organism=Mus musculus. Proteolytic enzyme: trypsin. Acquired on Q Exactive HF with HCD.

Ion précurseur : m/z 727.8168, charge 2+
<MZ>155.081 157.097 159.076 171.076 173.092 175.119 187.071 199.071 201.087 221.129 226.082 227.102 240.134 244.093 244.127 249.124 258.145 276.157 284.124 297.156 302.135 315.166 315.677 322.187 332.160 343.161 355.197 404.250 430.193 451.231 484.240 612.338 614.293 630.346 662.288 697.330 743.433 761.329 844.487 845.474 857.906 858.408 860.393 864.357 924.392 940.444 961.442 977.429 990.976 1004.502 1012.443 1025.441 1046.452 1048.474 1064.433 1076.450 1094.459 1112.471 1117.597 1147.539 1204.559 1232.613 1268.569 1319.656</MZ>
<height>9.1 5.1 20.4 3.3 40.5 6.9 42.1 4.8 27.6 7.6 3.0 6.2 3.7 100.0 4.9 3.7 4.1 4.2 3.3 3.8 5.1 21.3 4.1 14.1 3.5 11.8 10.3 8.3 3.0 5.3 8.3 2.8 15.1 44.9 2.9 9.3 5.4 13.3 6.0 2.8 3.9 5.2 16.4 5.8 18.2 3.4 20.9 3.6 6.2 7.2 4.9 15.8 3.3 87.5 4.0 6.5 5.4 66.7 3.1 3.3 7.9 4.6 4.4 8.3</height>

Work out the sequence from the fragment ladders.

For precursor m/z 727.8168 and charge 2+: neutral mass 1453.619 Da.

Stepping through the y ions from the C-terminus, beginning from water plus a proton (19.018):
y1 175.119: +156.101 = R
y2 322.187: +147.068 = F
y3 451.231: +129.044 = E
y4 614.293: +163.062 = Y
y5 761.329: +147.036 = M(+15.99)
y6 924.392: +163.063 = Y
y7 1025.441: +101.049 = T
y8 1112.471: +87.030 = S
y 1268.569: +156.098 = perhaps R, or G + V (order unknown)
Between the last y ion and the whole peptide (MH+): 186.06 = perhaps A + D, or E + G (order unknown)

From the N-terminus, the b series, with one proton (1.007) as its origin:
b 187.071: +186.064 = perhaps W, or A + D, or E + G (order unknown)
b 244.093: +57.022 = G
b 343.161: +99.068 = V
b 430.193: +87.032 = S

Sequence with mass gaps: [186.064 Da]GVSTYM(+15.99)YEFR.

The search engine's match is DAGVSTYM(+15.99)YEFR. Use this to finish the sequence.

Gap 186.064 -> DA (186.064)
Whole peptide: calculated 1453.618 Da, measured 1453.619.

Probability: 99%
Matched peaks: internal GV = 157.097 | a2 = 159.076 | y1 = 175.119 | b2 = 187.071 | b3-H2O = 226.082 | b3 = 244.093 | internal GVS = 244.127 | a4 = 315.166 | y2 = 322.187 | b4 = 343.161 | b5 = 430.193 | y3 = 451.231 | y4 = 614.293 | y5-CH4SO = 697.330 | y5 = 761.329 | y6-CH4SO = 860.393 | y6 = 924.392 | y7-CH4SO = 961.442 | y7 = 1025.441 | y8-CH4SO = 1048.474 | y8-H2O = 1094.459 | y8 = 1112.471 | y9-CH4SO = 1147.539 | y10-CH4SO = 1204.559 | y10 = 1268.569